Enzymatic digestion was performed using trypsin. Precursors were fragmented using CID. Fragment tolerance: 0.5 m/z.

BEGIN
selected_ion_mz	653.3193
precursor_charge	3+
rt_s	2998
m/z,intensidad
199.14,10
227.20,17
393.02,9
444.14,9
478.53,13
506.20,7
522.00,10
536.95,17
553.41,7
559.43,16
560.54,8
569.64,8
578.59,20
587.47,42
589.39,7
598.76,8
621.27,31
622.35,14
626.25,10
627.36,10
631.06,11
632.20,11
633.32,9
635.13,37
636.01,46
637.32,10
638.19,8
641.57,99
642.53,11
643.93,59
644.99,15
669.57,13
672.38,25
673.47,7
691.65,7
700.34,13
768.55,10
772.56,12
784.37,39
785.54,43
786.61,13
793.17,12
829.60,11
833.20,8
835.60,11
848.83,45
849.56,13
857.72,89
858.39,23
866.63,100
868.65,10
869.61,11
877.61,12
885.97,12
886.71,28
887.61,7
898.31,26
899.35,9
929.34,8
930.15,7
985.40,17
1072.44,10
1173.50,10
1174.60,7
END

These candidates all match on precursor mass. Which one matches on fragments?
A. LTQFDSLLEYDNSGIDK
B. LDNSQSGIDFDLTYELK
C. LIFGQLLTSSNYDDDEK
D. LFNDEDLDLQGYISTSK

Selected: C, LIFGQLLTSSNYDDDEK. Per candidate, the matched b and y ions number 1 for A, 2 for B, 19 for C and 1 for D.

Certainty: 99%
Identified fragments:
y4 506.20
y5 621.27
y6 784.37
y7 898.31
y8 985.40
y9 1072.44
y9²⁺ 536.95
y10 1173.50
y10²⁺ 587.47
y11²⁺ 643.93
y12²⁺ 700.34
y14²⁺ 793.17
y15²⁺ 866.63
b2 227.20
b5 559.43
b6 672.38
b7 785.54
b8 886.71
b8²⁺ 444.14
b12²⁺ 669.57
b7-NH3 768.55
b9-H2O²⁺ 478.53
b10-H2O²⁺ 522.00
a2 199.14
b5 iso1 560.54
y5 iso1 622.35
b6 iso1 673.47
b7 iso1 786.61
b8 iso1 887.61
y7 iso1 899.35